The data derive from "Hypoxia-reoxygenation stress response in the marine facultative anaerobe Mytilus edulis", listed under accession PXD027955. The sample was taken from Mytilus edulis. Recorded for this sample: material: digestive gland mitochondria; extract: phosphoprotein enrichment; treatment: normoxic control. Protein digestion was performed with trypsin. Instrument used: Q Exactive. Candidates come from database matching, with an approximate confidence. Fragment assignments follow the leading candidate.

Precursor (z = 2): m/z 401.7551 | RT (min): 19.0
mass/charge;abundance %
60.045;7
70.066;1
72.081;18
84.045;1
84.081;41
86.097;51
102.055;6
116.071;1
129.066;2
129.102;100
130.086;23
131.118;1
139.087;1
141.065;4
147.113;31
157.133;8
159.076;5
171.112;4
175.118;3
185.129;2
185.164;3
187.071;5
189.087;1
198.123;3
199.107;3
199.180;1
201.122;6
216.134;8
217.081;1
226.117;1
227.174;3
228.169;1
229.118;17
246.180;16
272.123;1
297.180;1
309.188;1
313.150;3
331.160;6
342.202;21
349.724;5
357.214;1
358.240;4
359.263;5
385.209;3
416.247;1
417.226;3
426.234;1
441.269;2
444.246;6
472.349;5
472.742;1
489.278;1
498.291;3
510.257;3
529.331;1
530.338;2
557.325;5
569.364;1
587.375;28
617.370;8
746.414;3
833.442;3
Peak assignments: 147.113 (y1 +K) | 246.180 (y2 +V) | 359.263 (y3 +L) | 472.349 (y4 +L) | 587.375 (y5 +D) | 358.240 (y6++ +K) | 216.134 (b2 +SK) | 331.160 (b3 +D) | 444.246 (b4 +L) | 557.325 (b5 +L) | 129.102 (y1-H2O) | 130.086 (y1-NH3) | 228.169 (y2-H2O) | 569.364 (y5-H2O) | 349.724 (y6-NH3++) | 198.123 (b2-H2O) | 199.107 (b2-NH3) | 313.150 (b3-H2O) | 426.234 (b4-H2O) | 60.045 (a1) | 416.247 (a4) | 529.331 (a5) | 199.180 (internal LL-CO) | 201.122 (internal DL-CO) | 227.174 (internal LL) | 229.118 (internal DL) | 342.202 (internal DLL) | 357.214 (internal KDL) | 441.269 (internal DLLV) | 72.081 (immonium V) | 84.081 (immonium K-NH3) | 86.097 (immonium L/I)
ID: SKDLLVK, 98%
Mods: none
Elemental formula: C36H67N9O11
Precursor mass error: -0.4 ppm
Share of listed intensity explained: 83%
Bond coverage: 6 of 6
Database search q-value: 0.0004
Precursor neutral mass: 801.496 Da
Order not shown by the fragments: none
Probably mixed in: LAGESESNLRK, 3+, precursor 401.88. Ions: 185.129 (b2) | 530.338 (y4) | 617.370 (y5) | 746.414 (y6) | 833.442 (y7)